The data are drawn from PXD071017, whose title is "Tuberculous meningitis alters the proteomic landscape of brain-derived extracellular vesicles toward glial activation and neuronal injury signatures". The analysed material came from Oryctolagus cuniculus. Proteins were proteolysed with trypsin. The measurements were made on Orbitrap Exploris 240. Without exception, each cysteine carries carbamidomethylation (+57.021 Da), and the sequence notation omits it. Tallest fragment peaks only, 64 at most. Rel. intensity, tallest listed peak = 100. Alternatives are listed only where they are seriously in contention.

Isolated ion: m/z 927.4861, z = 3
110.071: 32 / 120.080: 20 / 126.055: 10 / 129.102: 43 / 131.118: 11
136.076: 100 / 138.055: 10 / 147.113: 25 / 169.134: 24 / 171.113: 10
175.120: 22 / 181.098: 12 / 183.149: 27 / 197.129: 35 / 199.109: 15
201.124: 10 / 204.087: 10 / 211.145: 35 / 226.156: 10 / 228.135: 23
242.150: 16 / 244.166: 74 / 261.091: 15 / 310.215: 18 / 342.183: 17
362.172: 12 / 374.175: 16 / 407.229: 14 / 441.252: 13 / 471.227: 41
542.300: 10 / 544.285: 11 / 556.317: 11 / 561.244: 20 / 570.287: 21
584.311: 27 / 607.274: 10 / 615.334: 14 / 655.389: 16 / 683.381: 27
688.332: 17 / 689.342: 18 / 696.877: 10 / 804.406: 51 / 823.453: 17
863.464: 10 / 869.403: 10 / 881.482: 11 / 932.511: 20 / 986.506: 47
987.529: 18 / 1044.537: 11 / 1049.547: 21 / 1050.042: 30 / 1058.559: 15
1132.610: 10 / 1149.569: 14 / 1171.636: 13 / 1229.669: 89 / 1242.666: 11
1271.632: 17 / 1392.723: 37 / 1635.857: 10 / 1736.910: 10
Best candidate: VPLMELPTYTGSVYPTVKPYHYPK
Probability correct: 99%
Not ruled out: -
PTMs: none
Share of listed intensity explained: 78%
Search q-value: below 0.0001
Protein's organism: Oryctolagus cuniculus
Observed mass: 2779.436 Da
Peaks accounted for: 110.071: H immonium, 129.102: y(1)-H2O, 136.076: Y immonium, 147.113: y(1), 169.134: a(2), 171.113: int. PT-CO, 181.098: int. PT-H2O, 183.149: int. PL-CO, 197.129: b(2), 199.109: int. PT, 201.124: int. TV, 211.145: int. PL, 226.156: y(2)-H2O, 244.166: y(2), 261.091: int. ME, 310.215: b(3), 342.183: int. PLM, 362.172: int. PTY, 374.175: int. LME, 407.229: y(3), 441.252: b(4), 471.227: int. PLME, 542.300: a(5), 544.285: y(4), 561.244: int. PYHY, 570.287: b(5), 584.311: int. PLMEL, 607.274: int. PTYTGS, 615.334: y(10)(2+), 655.389: a(6), 683.381: b(6), 696.877: y(11)(2+), 804.406: y(6), 863.464: b(8)-H2O, 881.482: b(8), 932.511: y(7), 1044.537: b(9), 1049.547: y(18)(2+), 1050.042: y(18)(2+) iso1, 1132.610: y(9), 1229.669: y(10), 1271.632: b(12)-H2O, 1392.723: y(11), 1635.857: y(14), 1736.910: y(15)